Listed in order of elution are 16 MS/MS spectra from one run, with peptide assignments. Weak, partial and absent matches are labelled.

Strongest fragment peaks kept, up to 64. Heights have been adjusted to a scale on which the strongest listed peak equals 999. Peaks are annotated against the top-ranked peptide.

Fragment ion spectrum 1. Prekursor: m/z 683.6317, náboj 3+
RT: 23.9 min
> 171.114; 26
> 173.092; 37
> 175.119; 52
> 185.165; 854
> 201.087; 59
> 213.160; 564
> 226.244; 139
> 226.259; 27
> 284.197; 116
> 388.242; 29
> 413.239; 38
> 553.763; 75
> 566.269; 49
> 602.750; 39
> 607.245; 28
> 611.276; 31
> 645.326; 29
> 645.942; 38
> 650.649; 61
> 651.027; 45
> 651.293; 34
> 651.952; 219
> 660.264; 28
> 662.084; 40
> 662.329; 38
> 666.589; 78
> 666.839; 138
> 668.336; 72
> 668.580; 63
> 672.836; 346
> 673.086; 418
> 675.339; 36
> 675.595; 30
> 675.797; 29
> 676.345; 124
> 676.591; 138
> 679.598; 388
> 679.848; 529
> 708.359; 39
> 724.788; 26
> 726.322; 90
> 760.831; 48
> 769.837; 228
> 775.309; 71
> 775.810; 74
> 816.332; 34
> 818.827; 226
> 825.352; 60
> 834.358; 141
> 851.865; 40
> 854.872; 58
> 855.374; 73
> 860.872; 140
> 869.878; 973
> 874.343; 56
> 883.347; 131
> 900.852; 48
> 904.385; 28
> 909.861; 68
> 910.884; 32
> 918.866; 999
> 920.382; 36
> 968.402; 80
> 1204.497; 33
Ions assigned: 175.12 (y1); 388.24 (y3); 816.33 (y7); 1204.50 (y11); 602.75 (y11++); 660.26 (y12++); 724.79 (y13++); 775.31 (y14++); 818.83 (y15++); 883.35 (y16++); 918.87 (y17++); 968.40 (y18++); 213.16 (b2); 284.20 (b3); 413.24 (b4); 553.76 (y11-H3PO4++); 611.28 (y12-H3PO4++); 675.80 (y13-H3PO4++); 726.32 (y14-H3PO4++); 769.84 (y15-H3PO4++); 834.36 (y16-H3PO4++); 874.34 (y16-H2O++); 869.88 (y17-H3PO4++); 909.86 (y17-H2O++); 185.17 (a2); 171.11 (VA internal); 173.09 (TA internal); 201.09 (AE internal); 775.81 (y14++ iso1)
Ranked matches:
* IVAESTEDSTAESSSS(+79.97)GRR - 25%
* IVAESTEDSTAESSS(+79.97)SGRR - 25%
* IVAESTEDSTAES(+79.97)SSSGRR - 20%
* IVAESTEDSTAESS(+79.97)SSGRR - 20%
Localization is not certain.

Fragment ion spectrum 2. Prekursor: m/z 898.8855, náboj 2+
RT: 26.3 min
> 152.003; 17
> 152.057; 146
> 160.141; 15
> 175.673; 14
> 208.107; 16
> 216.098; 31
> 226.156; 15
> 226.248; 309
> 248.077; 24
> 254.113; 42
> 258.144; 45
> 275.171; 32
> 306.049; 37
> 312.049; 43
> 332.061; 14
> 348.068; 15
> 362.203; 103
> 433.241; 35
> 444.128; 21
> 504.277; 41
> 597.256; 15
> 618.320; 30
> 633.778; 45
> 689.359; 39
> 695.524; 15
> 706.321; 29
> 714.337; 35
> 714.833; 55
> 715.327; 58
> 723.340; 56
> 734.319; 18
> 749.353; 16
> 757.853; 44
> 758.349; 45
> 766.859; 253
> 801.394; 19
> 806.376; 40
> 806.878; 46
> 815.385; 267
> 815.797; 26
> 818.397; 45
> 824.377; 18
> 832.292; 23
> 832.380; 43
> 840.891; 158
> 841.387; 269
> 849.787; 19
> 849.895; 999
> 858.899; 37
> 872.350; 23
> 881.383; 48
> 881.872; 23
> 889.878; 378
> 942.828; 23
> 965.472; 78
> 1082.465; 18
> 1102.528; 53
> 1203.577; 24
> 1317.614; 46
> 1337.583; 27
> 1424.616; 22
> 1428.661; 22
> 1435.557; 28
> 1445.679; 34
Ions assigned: 275.17 (y2); 362.20 (y3); 433.24 (y4); 504.28 (y5); 618.32 (y6); 689.36 (y7); 818.40 (y8); 965.47 (y9); 1102.53 (y10); 1203.58 (y11); 1317.61 (y12); 1445.68 (y13); 723.34 (y13++); 766.86 (y14++); 815.39 (y15++); 832.29 (b7); 1435.56 (b13); 258.14 (y2-NH3); 1428.66 (y13-NH3); 714.34 (y13-H2O++); 714.83 (y13-NH3++); 757.85 (y14-H2O++); 758.35 (y14-NH3++); 806.38 (y15-H2O++); 806.88 (y15-NH3++); 254.11 (b3-H3PO4); 597.26 (b6-H3PO4); 734.32 (b7-H3PO4); 881.38 (b8-H3PO4); 633.78 (b12-H3PO4++); 1337.58 (b13-H3PO4); 1424.62 (b14-H3PO4); 849.90 (p-H3PO4++); 889.88 (p-H2O++); 216.10 (SQ internal)
Ranked matches:
* S(+79.97)PSQNTHFEANAASQK - 95%
Theoretical neutral mass: 1795.7527 Da | Precursor mass error: +2.1 ppm | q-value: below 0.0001

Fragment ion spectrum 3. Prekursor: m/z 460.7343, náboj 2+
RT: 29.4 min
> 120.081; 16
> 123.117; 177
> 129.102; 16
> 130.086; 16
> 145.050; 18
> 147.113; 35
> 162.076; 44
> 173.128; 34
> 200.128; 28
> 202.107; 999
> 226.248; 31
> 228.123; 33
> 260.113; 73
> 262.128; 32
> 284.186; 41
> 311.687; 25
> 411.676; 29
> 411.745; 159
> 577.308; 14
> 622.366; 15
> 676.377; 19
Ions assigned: 147.11 (y1); 129.10 (y1-H2O); 130.09 (y1-NH3); 622.37 (y6-H3PO4); 311.69 (y6-H3PO4++); 577.31 (b6-H3PO4); 676.38 (b7-H3PO4); 173.13 (a2); 411.75 (p-H3PO4++)
Ranked matches:
* SIS(+79.97)HGLVK - 85%
* S(+79.97)ISHGLVK - 5%
Localization is not certain.
Theoretical neutral mass: 919.4528 Da | Precursor mass error: +1.3 ppm | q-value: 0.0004

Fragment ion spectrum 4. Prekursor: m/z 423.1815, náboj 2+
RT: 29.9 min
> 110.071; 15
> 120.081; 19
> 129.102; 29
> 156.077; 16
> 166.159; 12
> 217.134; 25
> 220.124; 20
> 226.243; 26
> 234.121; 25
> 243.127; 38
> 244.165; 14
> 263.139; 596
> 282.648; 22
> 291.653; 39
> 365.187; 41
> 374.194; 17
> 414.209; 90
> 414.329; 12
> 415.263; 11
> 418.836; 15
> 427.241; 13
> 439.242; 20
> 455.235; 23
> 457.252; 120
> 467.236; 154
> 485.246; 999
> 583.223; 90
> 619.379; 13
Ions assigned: 263.14 (y2); 583.22 (b5); 414.21 (b4-H3PO4); 485.25 (b5-H3PO4); 243.13 (b5-H3PO4++); 291.65 (b6-H3PO4++); 374.19 (p-H3PO4++); 120.08 (Imm-F)
Ranked matches:
* RTSS(+79.97)APF - 45%
* RTS(+79.97)SAPF - 40%
* RT(+79.97)SSAPF - 10%
Localization is not certain.

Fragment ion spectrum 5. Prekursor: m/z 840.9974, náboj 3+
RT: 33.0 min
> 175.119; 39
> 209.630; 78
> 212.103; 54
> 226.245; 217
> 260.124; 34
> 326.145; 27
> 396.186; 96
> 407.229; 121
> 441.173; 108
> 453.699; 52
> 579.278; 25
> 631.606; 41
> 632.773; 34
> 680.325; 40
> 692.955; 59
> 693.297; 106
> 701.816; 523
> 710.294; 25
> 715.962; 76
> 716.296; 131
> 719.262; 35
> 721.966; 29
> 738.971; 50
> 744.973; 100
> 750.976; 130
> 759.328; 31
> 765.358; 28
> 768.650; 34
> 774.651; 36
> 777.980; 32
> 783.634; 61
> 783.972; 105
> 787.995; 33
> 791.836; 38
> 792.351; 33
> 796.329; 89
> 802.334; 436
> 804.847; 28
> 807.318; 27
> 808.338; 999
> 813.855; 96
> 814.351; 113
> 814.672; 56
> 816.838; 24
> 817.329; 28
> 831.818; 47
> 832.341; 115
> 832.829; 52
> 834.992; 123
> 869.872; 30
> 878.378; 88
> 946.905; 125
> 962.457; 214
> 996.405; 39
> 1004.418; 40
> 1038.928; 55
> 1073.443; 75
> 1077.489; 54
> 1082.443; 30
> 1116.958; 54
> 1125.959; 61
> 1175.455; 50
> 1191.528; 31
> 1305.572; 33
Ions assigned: 175.12 (y1); 209.63 (y3++); 396.19 (y6++); 453.70 (y7++); 632.77 (y11++); 813.86 (y14++); 878.38 (y15++); 946.91 (y16++); 1004.42 (y17++); 783.63 (y20+++); 807.32 (y21+++); 260.12 (b3); 804.85 (y14-H2O++); 1038.93 (y18-H3PO4++); 1082.44 (y19-H3PO4++); 1125.96 (y20-H3PO4++); 808.34 (p-H3PO4+++); 834.99 (p-H2O+++); 783.97 (y20+++ iso1); 814.35 (y14++ iso1)
Ranked matches:
* TASSS(+79.97)DHESQFSAAEDEEDSRR - 90%
* TASS(+79.97)SDHESQFSAAEDEEDSRR - 10%
Localization is not certain.
Theoretical neutral mass: 2519.9674 Da | Precursor mass error: +1.2 ppm

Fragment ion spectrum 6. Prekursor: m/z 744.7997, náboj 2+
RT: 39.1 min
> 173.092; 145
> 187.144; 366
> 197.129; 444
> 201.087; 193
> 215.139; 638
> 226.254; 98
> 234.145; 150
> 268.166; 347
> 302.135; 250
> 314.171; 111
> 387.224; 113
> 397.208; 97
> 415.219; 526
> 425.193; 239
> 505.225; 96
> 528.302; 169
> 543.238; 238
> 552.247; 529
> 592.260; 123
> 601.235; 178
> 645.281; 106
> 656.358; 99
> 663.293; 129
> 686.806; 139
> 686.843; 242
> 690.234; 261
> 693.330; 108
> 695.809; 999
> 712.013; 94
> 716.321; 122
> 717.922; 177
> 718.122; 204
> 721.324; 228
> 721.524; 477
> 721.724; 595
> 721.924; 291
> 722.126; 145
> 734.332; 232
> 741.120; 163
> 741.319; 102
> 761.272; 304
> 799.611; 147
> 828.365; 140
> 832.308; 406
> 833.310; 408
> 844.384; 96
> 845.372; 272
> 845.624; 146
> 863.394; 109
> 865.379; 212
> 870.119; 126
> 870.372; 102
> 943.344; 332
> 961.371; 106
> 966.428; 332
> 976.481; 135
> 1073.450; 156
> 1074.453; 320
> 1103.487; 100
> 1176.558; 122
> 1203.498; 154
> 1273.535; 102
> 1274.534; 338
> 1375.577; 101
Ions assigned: 601.24 (y11++); 425.19 (b3); 845.37 (b7); 693.33 (y7-H3PO4); 865.38 (y9-H3PO4); 966.43 (y10-H3PO4); 1103.49 (y11-H3PO4); 552.25 (y11-H3PO4++); 645.28 (y12-H3PO4++); 695.81 (p-H3PO4++)
Ranked matches:
* TWHTGDFS(+79.97)AGSSR - 55%
* TWHTGDFSAGS(+79.97)SR - 25%
* TWHTGDFSAGSS(+79.97)R - 15%
* TWHT(+79.97)GDFSAGSSR - 5%
Localization is not certain.

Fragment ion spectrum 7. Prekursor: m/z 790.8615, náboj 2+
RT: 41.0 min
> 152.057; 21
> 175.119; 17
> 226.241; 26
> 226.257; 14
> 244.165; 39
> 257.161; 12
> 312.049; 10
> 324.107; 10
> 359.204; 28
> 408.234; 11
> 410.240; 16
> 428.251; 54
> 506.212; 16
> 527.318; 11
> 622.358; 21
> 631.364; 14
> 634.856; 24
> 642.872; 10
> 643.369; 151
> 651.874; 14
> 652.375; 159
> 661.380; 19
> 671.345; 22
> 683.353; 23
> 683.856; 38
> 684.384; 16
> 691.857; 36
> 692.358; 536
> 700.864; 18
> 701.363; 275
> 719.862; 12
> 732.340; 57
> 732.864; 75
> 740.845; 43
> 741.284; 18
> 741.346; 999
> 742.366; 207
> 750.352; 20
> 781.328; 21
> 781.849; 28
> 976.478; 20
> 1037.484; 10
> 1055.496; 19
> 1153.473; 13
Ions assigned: 244.17 (y2); 428.25 (y4); 527.32 (y5); 257.16 (b2); 1153.47 (b9); 410.24 (y4-H2O); 1055.50 (b9-H3PO4); 781.85 (p-H2O++)
Ranked matches:
* KQS(+79.97)KTSFS(+79.97)VPSPK - 25%
* KQSKT(+79.97)SFS(+79.97)VPSPK - 15%
* KQS(+79.97)KTS(+79.97)FSVPSPK - 15%
* KQSKTS(+79.97)FS(+79.97)VPSPK - 15%
* anything else - 30%
Localization is not certain.

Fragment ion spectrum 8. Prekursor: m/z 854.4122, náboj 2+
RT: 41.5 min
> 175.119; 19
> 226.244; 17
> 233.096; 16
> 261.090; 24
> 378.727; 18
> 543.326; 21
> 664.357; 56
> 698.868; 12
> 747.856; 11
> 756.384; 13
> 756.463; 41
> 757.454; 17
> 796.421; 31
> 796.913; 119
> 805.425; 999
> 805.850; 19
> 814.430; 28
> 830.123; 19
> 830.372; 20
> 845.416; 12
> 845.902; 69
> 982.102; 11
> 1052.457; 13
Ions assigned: 175.12 (y1); 543.33 (y5); 664.36 (y13++); 747.86 (y14++); 698.87 (y14-H3PO4++); 805.43 (p-H3PO4++); 845.42 (p-H2O++); 845.90 (p-NH3++)
Ranked matches:
* NVS(+79.97)GALQSDGRPVATR - 85%
* NVSGALQS(+79.97)DGRPVATR - 5%
Localization is not certain.
Theoretical neutral mass: 1706.8101 Da | Precursor mass error: -0.2 ppm | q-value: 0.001

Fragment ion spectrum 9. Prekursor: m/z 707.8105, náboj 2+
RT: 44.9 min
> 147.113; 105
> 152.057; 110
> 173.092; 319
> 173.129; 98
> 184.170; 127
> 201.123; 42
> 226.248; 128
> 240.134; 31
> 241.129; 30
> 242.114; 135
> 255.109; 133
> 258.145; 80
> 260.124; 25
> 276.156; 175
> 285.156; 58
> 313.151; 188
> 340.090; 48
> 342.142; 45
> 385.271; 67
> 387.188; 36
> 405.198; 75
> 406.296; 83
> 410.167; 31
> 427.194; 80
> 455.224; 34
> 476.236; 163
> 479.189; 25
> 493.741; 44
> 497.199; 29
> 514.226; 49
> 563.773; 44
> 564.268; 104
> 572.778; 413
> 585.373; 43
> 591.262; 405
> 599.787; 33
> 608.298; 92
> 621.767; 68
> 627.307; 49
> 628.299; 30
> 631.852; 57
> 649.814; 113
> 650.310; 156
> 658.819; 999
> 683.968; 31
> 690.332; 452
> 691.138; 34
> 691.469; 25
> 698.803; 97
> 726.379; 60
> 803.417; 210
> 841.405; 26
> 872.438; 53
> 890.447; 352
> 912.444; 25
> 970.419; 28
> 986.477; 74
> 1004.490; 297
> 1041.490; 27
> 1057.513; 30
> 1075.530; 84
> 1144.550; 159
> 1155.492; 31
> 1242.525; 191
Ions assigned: 147.11 (y1); 276.16 (y2); 405.20 (y3); 476.24 (y4); 591.26 (y5); 690.33 (y6); 803.42 (y7); 890.45 (y8); 1004.49 (y9); 1075.53 (y10); 1242.53 (y11); 621.77 (y11++); 173.09 (b2); 340.09 (b3); 258.15 (y2-H2O); 387.19 (y3-H2O); 872.44 (y8-H2O); 986.48 (y9-H2O); 493.74 (y9-H2O++); 1057.51 (y10-H2O); 1144.55 (y11-H3PO4); 572.78 (y11-H3PO4++); 608.30 (y12-H3PO4++); 242.11 (b3-H3PO4); 313.15 (b4-H3PO4); 427.19 (b5-H3PO4); 514.23 (b6-H3PO4); 627.31 (b7-H3PO4); 726.38 (b8-H3PO4); 841.41 (b9-H3PO4); 912.44 (b10-H3PO4); 1041.49 (b11-H3PO4); 658.82 (p-H3PO4++); 698.80 (p-H2O++); 173.13 (SL-CO internal); 201.12 (SL internal)
Ranked matches:
* TAS(+79.97)ANSLVDAEEK - 99%
Theoretical neutral mass: 1413.6025 Da | Precursor mass error: +2.8 ppm | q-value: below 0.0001

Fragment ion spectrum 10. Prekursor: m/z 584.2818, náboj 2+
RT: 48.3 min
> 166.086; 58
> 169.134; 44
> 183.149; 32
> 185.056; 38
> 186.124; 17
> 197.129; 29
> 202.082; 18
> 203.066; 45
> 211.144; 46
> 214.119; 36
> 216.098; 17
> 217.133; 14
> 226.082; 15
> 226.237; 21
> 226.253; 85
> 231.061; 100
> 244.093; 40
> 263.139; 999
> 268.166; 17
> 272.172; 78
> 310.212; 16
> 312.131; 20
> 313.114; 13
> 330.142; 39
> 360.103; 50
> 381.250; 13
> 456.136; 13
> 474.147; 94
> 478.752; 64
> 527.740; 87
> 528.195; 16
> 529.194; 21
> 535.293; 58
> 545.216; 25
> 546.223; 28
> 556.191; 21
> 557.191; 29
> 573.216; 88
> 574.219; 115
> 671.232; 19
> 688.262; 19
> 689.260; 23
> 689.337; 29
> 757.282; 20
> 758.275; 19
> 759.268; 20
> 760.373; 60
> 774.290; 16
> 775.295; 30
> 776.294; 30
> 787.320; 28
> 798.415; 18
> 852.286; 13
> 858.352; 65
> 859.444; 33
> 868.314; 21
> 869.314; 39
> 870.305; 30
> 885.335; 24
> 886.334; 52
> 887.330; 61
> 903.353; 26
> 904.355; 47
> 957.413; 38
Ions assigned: 272.17 (y2); 787.32 (y6); 858.35 (y7); 957.41 (y8); 527.74 (y9++); 211.14 (b2); 310.21 (b3); 381.25 (b4); 689.34 (y6-H3PO4); 760.37 (y7-H3PO4); 859.44 (y8-H3PO4); 478.75 (y9-H3PO4++); 798.42 (b8-H3PO4); 183.15 (a2); 535.29 (p-H3PO4++)
Ranked matches:
* LPVAGQYS(+79.97)PR - 99%
Theoretical neutral mass: 1166.5485 Da | Precursor mass error: +0.4 ppm

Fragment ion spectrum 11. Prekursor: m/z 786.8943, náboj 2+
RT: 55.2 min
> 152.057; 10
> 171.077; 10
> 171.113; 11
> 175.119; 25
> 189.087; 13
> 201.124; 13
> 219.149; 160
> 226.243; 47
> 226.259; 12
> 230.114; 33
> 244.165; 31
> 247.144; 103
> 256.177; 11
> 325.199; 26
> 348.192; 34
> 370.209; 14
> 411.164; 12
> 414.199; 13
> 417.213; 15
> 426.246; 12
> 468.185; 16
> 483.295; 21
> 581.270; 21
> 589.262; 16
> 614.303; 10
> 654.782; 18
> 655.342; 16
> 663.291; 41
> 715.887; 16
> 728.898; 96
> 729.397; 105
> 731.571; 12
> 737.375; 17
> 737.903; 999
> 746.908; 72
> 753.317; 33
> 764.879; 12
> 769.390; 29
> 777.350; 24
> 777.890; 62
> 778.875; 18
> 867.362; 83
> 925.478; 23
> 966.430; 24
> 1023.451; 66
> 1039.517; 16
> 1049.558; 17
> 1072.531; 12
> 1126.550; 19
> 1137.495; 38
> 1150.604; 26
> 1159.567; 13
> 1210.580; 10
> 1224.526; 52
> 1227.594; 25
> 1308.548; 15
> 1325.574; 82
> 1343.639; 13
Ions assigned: 175.12 (y1); 1049.56 (y11); 1150.60 (y12); 256.18 (b2); 417.21 (y4-NH3); 325.20 (b3-H3PO4); 426.25 (b4-H3PO4); 737.90 (p-H3PO4++); 777.89 (p-H2O++); 171.11 (LG internal); 201.12 (SL internal)
Ranked matches:
* RVS(+79.97)TGSASSLLGTTR - 85%
* anything else - 15%
Theoretical neutral mass: 1571.7668 Da | Precursor mass error: +4.6 ppm | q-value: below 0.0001

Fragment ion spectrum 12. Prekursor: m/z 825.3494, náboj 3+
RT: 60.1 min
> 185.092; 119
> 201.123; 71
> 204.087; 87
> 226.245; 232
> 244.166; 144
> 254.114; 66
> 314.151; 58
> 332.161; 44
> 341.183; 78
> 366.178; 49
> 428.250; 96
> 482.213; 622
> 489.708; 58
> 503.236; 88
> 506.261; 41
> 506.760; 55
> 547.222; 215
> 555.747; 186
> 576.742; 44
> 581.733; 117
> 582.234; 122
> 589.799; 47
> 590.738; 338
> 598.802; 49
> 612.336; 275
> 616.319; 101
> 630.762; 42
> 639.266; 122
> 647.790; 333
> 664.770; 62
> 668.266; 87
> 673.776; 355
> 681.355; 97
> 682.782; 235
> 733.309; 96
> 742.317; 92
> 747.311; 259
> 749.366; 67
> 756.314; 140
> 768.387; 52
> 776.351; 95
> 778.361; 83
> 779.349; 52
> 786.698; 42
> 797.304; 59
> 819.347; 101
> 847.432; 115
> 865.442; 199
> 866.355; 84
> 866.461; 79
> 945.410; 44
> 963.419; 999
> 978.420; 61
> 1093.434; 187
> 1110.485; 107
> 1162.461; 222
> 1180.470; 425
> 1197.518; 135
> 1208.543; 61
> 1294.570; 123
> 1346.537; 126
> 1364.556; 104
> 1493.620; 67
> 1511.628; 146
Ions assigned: 244.17 (y2); 428.25 (y4); 612.34 (y6); 963.42 (y9); 482.21 (y9++); 1110.49 (y10); 555.75 (y10++); 1197.52 (y11); 1294.57 (y12); 647.79 (y12++); 366.18 (b3); 503.24 (b4); 616.32 (b5); 776.35 (b6); 489.71 (b8++); 1093.43 (b9); 547.22 (b9++); 1180.47 (b10); 590.74 (b10++); 639.27 (b11++); 1364.56 (b12); 682.78 (b12++); 1511.63 (b13); 756.31 (b13++); 681.36 (y7-H3PO4); 341.18 (y7-H3PO4++); 768.39 (y8-H3PO4); 865.44 (y9-H3PO4); 945.41 (y9-H2O); 506.76 (y10-H3PO4++); 598.80 (y12-H3PO4++); 1162.46 (b10-H2O); 581.73 (b10-H2O++); 1346.54 (b12-H2O); 673.78 (b12-H2O++); 1493.62 (b13-H2O); 747.31 (b13-H2O++); 201.12 (a2); 819.35 (p-H2O+++); 185.09 (SP internal); 314.15 (PSF-H2O internal); 332.16 (PSF internal); 582.23 (b10-H2O++ iso1)
Ranked matches:
* DIHHLC(+57.02)SDDSPSFPSS(+79.97)PSPSPK - 95%
Theoretical neutral mass: 2473.0257 Da | Precursor mass error: +0.3 ppm

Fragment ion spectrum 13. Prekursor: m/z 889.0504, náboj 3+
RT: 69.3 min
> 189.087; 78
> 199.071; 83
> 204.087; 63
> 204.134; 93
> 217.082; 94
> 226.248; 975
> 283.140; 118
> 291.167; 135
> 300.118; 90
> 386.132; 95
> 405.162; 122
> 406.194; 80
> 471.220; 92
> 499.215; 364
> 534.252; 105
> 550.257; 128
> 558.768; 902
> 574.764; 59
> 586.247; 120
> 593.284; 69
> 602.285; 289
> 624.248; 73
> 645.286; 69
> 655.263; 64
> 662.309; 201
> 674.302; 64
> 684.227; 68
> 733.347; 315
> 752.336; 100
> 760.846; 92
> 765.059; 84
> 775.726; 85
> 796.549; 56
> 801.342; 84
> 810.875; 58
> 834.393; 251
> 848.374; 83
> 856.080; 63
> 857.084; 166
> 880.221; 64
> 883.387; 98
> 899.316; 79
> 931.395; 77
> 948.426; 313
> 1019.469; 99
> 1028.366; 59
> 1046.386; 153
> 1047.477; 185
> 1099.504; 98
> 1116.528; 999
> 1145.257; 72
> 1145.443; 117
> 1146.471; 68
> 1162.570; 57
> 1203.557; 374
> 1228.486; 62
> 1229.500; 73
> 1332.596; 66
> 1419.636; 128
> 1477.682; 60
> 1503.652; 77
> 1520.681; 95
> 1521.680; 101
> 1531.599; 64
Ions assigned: 204.13 (y2); 291.17 (y3); 406.19 (y4); 534.25 (y5); 662.31 (y6); 733.35 (y7); 834.39 (y8); 1019.47 (y10); 1116.53 (y11); 558.77 (y11++); 1203.56 (y12); 602.29 (y12++); 1332.60 (y13); 1419.64 (y14); 1520.68 (y15); 760.85 (y15++); 684.23 (b6); 899.32 (b8); 1046.39 (b9); 1145.44 (b10); 645.29 (y6-NH3); 1099.50 (y11-NH3); 550.26 (y11-NH3++); 593.28 (y12-H2O++); 1503.65 (y15-NH3); 752.34 (y15-NH3++); 386.13 (b4-H3PO4); 499.22 (b5-H3PO4); 586.25 (b6-H3PO4); 801.34 (b8-H3PO4); 1028.37 (b9-H2O); 1047.48 (b10-H3PO4); 1228.49 (b11-H2O); 1531.60 (b14-H2O); 189.09 (TS internal); 199.07 (SE-H2O internal); 217.08 (SE internal); 283.14 (PAN internal); 405.16 (TSES internal); 1521.68 (y15 iso1)
Ranked matches:
* SDNS(+79.97)LSSQFVTSESPANTAQQDSGK - 55%
* S(+79.97)DNSLSSQFVTSESPANTAQQDSGK - 40%
Localization is not certain.

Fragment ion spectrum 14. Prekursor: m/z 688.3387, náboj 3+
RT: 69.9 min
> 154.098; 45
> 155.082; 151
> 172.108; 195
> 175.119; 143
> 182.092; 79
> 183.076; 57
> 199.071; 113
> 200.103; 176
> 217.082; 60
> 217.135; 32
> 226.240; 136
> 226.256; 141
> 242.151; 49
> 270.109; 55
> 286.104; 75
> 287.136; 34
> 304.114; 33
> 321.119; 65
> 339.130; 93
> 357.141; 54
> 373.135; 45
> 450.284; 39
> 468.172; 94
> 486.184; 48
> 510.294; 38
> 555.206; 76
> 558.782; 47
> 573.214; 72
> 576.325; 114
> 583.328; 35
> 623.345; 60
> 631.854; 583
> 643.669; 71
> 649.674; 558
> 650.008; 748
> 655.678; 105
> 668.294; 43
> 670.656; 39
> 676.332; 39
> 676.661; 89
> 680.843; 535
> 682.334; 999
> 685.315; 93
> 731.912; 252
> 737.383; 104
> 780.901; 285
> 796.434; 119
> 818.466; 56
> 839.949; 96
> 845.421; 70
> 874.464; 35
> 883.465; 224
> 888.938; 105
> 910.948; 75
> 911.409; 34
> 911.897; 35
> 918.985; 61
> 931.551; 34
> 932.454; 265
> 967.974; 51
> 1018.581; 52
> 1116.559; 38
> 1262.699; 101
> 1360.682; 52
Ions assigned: 175.12 (y1); 450.28 (y3); 1116.56 (y9); 558.78 (y9++); 1360.68 (y11); 680.84 (y11++); 737.38 (y12++); 780.90 (y13++); 845.42 (y14++); 888.94 (y15++); 932.45 (y16++); 967.97 (y17++); 200.10 (b2); 287.14 (b3); 217.14 (y3-NH3++); 576.33 (y5-H3PO4); 818.47 (y7-H3PO4); 931.55 (y8-H3PO4); 1018.58 (y9-H3PO4); 583.33 (y10-H3PO4++); 1262.70 (y11-H3PO4); 631.85 (y11-H3PO4++); 731.91 (y13-H3PO4++); 796.43 (y14-H3PO4++); 839.95 (y15-H3PO4++); 883.47 (y16-H3PO4++); 918.99 (y17-H3PO4++); 182.09 (b2-H2O); 183.08 (b2-NH3); 270.11 (b3-NH3); 357.14 (b4-NH3); 486.18 (b5-NH3); 573.21 (b6-NH3); 685.32 (b7-H2O); 172.11 (a2); 655.68 (p-H3PO4+++); 682.33 (p-H2O+++); 199.07 (SE-H2O internal); 217.08 (SE internal); 286.10 (SSE-H2O internal); 304.11 (SSE internal)
Ranked matches:
* QASSESLPFSLNKGS(+79.97)FKR - 99%
Theoretical neutral mass: 2061.9885 Da | Precursor mass error: +2.8 ppm | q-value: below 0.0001

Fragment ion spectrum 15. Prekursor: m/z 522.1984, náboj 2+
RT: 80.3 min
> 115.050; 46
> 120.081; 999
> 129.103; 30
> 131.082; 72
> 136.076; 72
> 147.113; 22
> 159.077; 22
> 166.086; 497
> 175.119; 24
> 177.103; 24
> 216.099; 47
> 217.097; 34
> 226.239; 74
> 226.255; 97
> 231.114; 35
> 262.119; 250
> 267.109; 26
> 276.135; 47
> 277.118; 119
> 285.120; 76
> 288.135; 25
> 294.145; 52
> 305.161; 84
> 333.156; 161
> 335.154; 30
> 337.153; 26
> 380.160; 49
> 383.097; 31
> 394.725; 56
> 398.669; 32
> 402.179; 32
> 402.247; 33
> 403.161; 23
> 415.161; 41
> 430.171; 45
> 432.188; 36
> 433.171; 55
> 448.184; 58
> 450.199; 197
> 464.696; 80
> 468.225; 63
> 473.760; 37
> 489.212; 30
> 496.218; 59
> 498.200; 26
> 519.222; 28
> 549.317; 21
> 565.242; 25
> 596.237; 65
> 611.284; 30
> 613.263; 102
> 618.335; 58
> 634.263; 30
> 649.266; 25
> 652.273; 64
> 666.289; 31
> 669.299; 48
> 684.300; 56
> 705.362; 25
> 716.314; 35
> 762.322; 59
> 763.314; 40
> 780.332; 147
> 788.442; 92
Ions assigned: 166.09 (y1); 294.15 (y2); 115.05 (b2); 262.12 (b3); 333.16 (b4); 496.22 (b5); 276.14 (y2-H2O); 277.12 (y2-NH3); 450.20 (y4-H3PO4); 613.26 (y5-H3PO4); 684.30 (y6-H3PO4); 565.24 (b6-H3PO4); 652.27 (b7-H3PO4); 780.33 (b8-H3PO4); 305.16 (a4); 468.23 (a5); 216.10 (SQ internal); 383.10 (S(+79.97)SQ internal); 120.08 (Imm-F); 136.08 (Imm-Y)
Ranked matches:
* GGFAYS(+79.97)SQF - 75%
* GGFAYSS(+79.97)QF - 25%
Localization is not certain.

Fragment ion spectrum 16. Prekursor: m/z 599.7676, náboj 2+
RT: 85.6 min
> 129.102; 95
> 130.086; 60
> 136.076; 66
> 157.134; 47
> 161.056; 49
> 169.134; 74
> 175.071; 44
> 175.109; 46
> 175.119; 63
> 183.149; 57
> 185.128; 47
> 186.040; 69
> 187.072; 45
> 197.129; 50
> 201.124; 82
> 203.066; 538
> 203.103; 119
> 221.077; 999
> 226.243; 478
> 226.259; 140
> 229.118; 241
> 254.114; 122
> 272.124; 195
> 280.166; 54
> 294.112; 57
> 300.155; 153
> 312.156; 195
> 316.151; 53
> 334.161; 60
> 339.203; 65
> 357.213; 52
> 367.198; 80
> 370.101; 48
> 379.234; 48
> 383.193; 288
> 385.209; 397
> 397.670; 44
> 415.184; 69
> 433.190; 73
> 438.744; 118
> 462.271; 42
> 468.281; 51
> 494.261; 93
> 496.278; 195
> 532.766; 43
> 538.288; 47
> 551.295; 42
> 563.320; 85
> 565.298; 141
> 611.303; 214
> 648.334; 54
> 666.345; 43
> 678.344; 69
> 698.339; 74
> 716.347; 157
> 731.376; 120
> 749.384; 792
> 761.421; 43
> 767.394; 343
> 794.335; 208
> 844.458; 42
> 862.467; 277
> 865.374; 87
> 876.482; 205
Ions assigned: 221.08 (y2); 334.16 (y3); 716.35 (y7); 203.10 (b2); 370.10 (b3); 794.34 (b7); 865.37 (b8); 203.07 (y2-H2O); 316.15 (y3-H2O); 698.34 (y7-H2O); 272.12 (b3-H3PO4); 385.21 (b4-H3PO4); 767.39 (b8-H3PO4); 175.11 (a2); 300.16 (DAI internal); 312.16 (PVD internal); 383.19 (PVDA internal); 415.18 (DAID internal); 496.28 (PVDAI internal); 611.30 (PVDAID internal)
Ranked matches:
* TTS(+79.97)LPVDAIDS - 85%
* T(+79.97)TSLPVDAIDS - 5%
Localization is not certain.
Theoretical neutral mass: 1197.5166 Da | Precursor mass error: +3.4 ppm | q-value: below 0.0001

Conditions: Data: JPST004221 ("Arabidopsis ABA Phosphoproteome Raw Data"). The material is from Arabidopsis thaliana. Sample details: strain: Col-0; genotype: wild type; material: shoot; treatment: abscisic acid (ABA); dose: 50 µM; time: 90 min; extract: phosphopeptide enrichment (HAMMOC). The digestion used trypsin. The measurements used Q Exactive as the mass spectrometer and HCD for fragmentation.